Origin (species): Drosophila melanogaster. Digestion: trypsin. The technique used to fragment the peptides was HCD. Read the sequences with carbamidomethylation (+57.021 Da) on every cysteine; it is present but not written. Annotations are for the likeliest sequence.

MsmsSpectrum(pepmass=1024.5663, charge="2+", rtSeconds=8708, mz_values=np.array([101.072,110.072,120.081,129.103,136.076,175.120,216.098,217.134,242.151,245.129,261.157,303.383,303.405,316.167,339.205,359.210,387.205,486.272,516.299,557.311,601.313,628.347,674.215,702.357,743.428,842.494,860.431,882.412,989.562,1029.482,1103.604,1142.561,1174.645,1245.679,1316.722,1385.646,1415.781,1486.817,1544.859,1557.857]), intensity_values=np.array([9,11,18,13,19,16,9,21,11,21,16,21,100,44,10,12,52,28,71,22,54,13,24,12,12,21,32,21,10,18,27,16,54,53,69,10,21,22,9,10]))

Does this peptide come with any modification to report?
No reportable modification.

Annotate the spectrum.
y1 +R (175.120); y4 +PLM (516.299); y6 +NI (743.428); y7 +V (842.494); y8 +F (989.562); y9 +N (1103.604); y10 +A (1174.645); y11 +A (1245.679); y12 +A (1316.722); y13 +V (1415.781); y14 +A (1486.817); y15 +A (1557.857); AAV internal (242.151); PFA internal (316.167); PFAA internal (387.205); PFAAV internal (486.272); PFAAVA internal (557.311); imm(F) (120.081)

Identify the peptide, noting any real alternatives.
FVPFAAVAAANFVNIPLMR, probability 99%

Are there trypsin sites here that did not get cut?
No site was missed.

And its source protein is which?
Sideroflexin-2 (Sfxn2, Q9VVW3), residues 179 to 197.

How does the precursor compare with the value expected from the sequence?
Expected m/z 1024.5611; deviation +5.0 ppm.

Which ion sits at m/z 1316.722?
m/z 1316.722 is assigned as y12, that is, the last 12 residues (AAANFVNIPLMR), charge 1+.